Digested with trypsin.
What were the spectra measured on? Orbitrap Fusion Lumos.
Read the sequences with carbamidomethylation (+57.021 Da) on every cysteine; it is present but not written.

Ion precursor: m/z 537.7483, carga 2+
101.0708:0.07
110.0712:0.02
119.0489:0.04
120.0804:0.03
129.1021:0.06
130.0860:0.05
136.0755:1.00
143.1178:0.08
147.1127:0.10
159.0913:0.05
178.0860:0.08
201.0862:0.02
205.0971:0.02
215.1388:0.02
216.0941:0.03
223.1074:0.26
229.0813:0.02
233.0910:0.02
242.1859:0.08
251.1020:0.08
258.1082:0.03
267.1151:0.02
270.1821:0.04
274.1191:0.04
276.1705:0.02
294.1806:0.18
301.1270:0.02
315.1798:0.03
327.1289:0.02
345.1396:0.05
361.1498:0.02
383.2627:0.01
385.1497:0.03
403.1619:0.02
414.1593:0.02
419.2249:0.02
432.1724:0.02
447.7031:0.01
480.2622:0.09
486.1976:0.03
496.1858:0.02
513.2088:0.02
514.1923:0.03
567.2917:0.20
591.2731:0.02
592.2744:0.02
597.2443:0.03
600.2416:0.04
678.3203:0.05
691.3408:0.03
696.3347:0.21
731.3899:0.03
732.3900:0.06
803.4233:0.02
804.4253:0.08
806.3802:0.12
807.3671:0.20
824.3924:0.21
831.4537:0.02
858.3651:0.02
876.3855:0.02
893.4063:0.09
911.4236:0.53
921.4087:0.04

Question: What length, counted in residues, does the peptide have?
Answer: 8 residues.

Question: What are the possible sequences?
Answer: {"YSQESWFK": 0.99}

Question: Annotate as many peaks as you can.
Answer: 147.1127 is y_1; 294.1806 is y_2; 480.2622 is y_3; 567.2917 is y_4; 696.3347 is y_5; 824.3924 is y_6; 911.4236 is y_7; 251.1020 is b_2; 129.1021 is y_1-H2O; 130.0860 is y_1-NH3; 276.1705 is y_2-H2O; 678.3203 is y_5-H2O; 806.3802 is y_6-H2O; 807.3671 is y_6-NH3; 893.4063 is y_7-H2O; 447.7031 is y_7-NH3++; 233.0910 is b_2-H2O; 361.1498 is b_3-H2O; 223.1074 is a_2; 258.1082 is internal QE; 274.1191 is internal SW; 327.1289 is internal SQE-H2O; 345.1396 is internal SQE; 385.1497 is internal ESW-H2O; 403.1619 is internal ESW; 432.1724 is internal SQES; 101.0708 is imm. Q; 120.0804 is imm. F; 136.0755 is imm. Y; 159.0913 is imm. W

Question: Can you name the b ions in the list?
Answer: b2.

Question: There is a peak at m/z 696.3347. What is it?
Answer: m/z 696.3347 = y_5; the last 5 residues (ESWFK), charge 1+.

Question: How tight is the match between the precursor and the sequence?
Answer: Calculated m/z: 537.7482; error: +0.2 ppm.